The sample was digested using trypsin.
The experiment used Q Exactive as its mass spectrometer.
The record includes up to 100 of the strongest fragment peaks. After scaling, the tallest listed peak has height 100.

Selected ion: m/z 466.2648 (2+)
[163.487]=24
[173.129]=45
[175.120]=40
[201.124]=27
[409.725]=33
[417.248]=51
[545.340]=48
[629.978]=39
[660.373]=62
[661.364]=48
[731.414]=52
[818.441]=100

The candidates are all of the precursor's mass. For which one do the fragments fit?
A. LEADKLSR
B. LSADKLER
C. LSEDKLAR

B = LSADKLER. The b and y ions that match come to 3 for A, 8 for B and 5 for C.

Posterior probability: 99%
Fragment matches:
a(2): 173.129
y(1): 175.120
b(2): 201.124
y(7)++: 409.725
y(3): 417.248
y(4): 545.340
y(5): 660.373
y(6): 731.414
y(7): 818.441